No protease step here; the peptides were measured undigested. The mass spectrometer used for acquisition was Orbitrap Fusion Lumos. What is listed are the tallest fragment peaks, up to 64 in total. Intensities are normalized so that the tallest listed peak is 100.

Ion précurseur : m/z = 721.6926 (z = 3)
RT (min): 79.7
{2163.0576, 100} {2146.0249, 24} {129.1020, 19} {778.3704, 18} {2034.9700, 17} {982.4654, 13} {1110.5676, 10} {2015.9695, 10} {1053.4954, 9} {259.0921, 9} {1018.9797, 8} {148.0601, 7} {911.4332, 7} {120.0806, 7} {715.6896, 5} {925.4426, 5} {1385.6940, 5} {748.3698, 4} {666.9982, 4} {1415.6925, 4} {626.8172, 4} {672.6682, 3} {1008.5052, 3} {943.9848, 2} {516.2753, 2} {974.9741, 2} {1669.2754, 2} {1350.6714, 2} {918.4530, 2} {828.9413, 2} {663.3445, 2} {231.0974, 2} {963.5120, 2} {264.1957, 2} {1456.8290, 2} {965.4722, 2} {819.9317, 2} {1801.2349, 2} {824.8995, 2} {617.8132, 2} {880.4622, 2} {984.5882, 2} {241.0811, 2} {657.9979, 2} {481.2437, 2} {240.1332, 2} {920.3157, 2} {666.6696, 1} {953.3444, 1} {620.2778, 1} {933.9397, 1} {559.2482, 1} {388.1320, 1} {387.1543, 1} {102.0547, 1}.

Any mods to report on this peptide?
No, nothing to report.

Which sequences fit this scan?
1. KSNSVFDFQKAYKLTEEE (prob. 0.99)

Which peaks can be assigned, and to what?
m/z 148.0601: y1
m/z 620.2778: y5
m/z 748.3698: y6
m/z 911.4332: y7
m/z 982.4654: y8
m/z 1110.5676: y9
m/z 1385.6940: y11
m/z 2034.9700: y17
m/z 516.2753: b5
m/z 663.3445: b6
m/z 778.3704: b7
m/z 925.4426: b8
m/z 1053.4954: b9
m/z 626.8172: b11^2
m/z 1415.6925: b12
m/z 828.9413: b14^2
m/z 943.9848: b16^2
m/z 1008.5052: b17^2
m/z 259.0921: y2-18
m/z 388.1320: y3-18
m/z 965.4722: y16-18^2
m/z 617.8132: b11-18^2
m/z 819.9317: b14-18^2
m/z 715.6896: parent-18^3
m/z 2163.0576: parent
m/z 231.0974: internal TE
m/z 102.0547: immonium E
m/z 120.0806: immonium F

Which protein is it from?
Deoxyribonuclease gamma (DNASE1L3, Q13609), residues 250 to 267.

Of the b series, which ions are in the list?
b5, b6, b7, b8, b9, b11, b12, b14, b16 and b17.